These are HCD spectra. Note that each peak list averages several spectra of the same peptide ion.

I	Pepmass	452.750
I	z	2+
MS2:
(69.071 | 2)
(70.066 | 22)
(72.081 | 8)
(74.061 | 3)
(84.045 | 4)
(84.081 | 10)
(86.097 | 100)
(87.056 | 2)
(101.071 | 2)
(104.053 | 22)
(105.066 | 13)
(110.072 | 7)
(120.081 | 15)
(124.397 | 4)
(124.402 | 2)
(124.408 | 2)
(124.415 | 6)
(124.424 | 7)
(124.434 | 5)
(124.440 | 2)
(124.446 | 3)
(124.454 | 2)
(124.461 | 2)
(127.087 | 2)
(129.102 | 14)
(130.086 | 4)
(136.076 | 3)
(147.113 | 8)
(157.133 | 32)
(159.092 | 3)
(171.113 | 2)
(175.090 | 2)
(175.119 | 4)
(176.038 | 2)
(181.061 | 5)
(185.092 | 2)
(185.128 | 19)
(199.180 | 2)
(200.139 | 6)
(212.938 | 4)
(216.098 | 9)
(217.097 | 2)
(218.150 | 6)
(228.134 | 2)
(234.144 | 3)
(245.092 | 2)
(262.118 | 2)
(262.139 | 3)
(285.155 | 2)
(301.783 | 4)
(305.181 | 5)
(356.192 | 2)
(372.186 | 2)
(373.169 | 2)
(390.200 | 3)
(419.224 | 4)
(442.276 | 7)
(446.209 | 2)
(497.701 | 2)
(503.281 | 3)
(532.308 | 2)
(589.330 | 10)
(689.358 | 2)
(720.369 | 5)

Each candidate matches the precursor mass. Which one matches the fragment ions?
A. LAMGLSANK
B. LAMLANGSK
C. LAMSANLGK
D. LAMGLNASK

D

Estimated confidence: firm, 99%
Annotated peaks: immonium L/I (86.097), a2 (157.133), immonium M (104.053), b2 (185.128), y1-H2O (129.102), immonium K-NH3 (84.081), y6 (589.330), y1 (147.113), int(LN-CO) (200.139), y3 (305.181), y7 (720.369), y4 (419.224), y1-NH3 (130.086), y2 (234.144), int(LN) (228.134), immonium N (87.056), int(GLNA) (356.192), int(GLN) (285.155), y5 (532.308), int(GL) (171.113)